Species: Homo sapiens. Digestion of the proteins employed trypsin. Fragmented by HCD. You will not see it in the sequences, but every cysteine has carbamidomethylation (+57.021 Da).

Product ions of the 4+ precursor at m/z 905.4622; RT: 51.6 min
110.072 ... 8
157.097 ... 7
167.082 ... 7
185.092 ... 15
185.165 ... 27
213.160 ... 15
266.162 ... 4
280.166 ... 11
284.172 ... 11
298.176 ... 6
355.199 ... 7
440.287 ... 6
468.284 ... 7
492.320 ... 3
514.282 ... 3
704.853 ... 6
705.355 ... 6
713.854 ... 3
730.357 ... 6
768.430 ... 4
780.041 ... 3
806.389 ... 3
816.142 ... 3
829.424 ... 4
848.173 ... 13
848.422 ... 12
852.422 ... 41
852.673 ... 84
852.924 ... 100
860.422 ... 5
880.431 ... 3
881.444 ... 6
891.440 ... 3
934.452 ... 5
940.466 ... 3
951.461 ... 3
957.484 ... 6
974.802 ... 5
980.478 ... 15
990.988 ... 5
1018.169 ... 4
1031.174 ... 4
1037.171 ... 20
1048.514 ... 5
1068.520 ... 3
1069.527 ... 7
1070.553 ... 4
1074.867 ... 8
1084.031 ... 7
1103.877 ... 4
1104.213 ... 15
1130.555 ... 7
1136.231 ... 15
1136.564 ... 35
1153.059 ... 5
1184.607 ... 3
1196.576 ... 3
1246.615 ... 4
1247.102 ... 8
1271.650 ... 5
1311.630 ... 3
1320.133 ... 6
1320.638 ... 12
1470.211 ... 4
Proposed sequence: VLPSLGISNVFTSHADLSGISN[+0.9840]HSNIQVSEMVHK
Estimated probability: 98%
Next best: none
Molecular formula: C157H252N44O52S | Theoretical neutral mass: 3617.8148 Da | Bonds covered: 22 of 33 | Precursor neutral mass: 3617.820 Da
Fragment ions:
110.072 ... 8 "H immonium"
157.097 ... 7 "?"
167.082 ... 7 "?"
185.092 ... 15 "?"
185.165 ... 27 "a2"
213.160 ... 15 "b2"
266.162 ... 4 "y2-H2O"
280.166 ... 11 "int. LPS-H2O"
284.172 ... 11 "y2"
298.176 ... 6 "int. LPS"
355.199 ... 7 "int. PSLG"
440.287 ... 6 "?"
468.284 ... 7 "int. PSLGI"
492.320 ... 3 "b5-H2O"
514.282 ... 3 "y4"
704.853 ... 6 "y12^2+"
705.355 ... 6 "y12^2+ isotope"
713.854 ... 3 "?"
730.357 ... 6 "y6"
768.430 ... 4 "?"
780.041 ... 3 "?"
806.389 ... 3 "?"
816.142 ... 3 "?"
829.424 ... 4 "y7"
848.173 ... 13 "?"
848.422 ... 12 "?"
852.422 ... 41 "y32^4+"
852.673 ... 84 "y32^4+ isotope"
852.924 ... 100 "y32^4+ 2nd isotope"
860.422 ... 5 "?"
880.431 ... 3 "y24^3+"
881.444 ... 6 "?"
891.440 ... 3 "?"
934.452 ... 5 "y17^2+"
940.466 ... 3 "y8-NH3"
951.461 ... 3 "y26^3+"
957.484 ... 6 "y8"
974.802 ... 5 "?"
980.478 ... 15 "y27^3+"
990.988 ... 5 "y18^2+"
1018.169 ... 4 "y28^3+"
1031.174 ... 4 "?"
1037.171 ... 20 "y29^3+"
1048.514 ... 5 "y19^2+"
1068.520 ... 3 "?"
1069.527 ... 7 "?"
1070.553 ... 4 "y9"
1074.867 ... 8 "y30^3+"
1084.031 ... 7 "y20^2+"
1103.877 ... 4 "y31^3+"
1104.213 ... 15 "y31^3+ isotope"
1130.555 ... 7 "?"
1136.231 ... 15 "y32^3+"
1136.564 ... 35 "y32^3+ isotope"
1153.059 ... 5 "?"
1184.607 ... 3 "y10"
1196.576 ... 3 "?"
1246.615 ... 4 "y23^2+"
1247.102 ... 8 "?"
1271.650 ... 5 "y11"
1311.630 ... 3 "y24-NH3^2+"
1320.133 ... 6 "y24^2+"
1320.638 ... 12 "y24^2+ isotope"
1470.211 ... 4 "y27^2+"